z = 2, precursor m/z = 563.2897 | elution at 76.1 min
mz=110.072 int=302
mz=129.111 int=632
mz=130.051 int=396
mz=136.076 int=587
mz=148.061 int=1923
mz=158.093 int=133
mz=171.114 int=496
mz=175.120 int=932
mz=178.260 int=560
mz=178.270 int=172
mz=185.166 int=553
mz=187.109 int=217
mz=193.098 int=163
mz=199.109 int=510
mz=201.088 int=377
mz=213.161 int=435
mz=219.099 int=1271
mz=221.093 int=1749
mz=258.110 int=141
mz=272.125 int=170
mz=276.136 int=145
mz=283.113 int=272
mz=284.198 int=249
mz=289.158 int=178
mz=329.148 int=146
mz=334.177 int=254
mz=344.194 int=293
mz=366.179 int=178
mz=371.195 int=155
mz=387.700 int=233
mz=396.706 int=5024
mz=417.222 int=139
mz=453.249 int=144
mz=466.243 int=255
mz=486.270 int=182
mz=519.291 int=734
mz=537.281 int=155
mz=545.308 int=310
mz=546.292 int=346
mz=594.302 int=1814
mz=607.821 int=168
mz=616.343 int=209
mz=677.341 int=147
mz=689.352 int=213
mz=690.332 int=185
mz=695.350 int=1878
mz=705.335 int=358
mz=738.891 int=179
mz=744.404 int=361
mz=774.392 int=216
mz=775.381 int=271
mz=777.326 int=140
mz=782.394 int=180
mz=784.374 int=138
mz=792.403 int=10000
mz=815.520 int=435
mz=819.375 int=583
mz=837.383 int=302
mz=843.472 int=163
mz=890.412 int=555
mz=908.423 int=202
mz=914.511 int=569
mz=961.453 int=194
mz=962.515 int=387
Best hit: YGIPTGAYQR (firm, 99%)
PTMs: none
Formula: C51H76N14O15
Monoisotopic mass: 1124.5615 Da
Mass error: +3.0 ppm
Intensity explained: 62%
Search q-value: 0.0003
Source protein: Phosphoribosylamine--glycine ligase (purD, Q2KBT9)
Protein positions: 113-122
Neutral mass: 1124.565 Da
Peak assignments: 792.40 y7; 396.71 y7^2; 695.35 y6; 594.30 y5; 221.09 b2; 175.12 y1; 136.08 imm Y; 199.11 internal PT; 171.11 internal GI; 962.52 y9; 775.38 y7-17; 466.24 y3; 334.18 b3; 387.70 y7-18^2; 774.39 y7-18; 193.10 a2; 537.28 y4; 677.34 y6-18; 453.25 y8^2; 158.09 y1-17

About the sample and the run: The sample comes from Rhizobium etli CFN 42. Experimental condition: strain: CFN42; material: bacteroids from root nodules; setting: symbiosis with Phaseolus vulgaris; time: 18 days post-inoculation. Peptides were generated by digestion with trypsin. The spectra come from LTQ, and fragmentation was by HCD.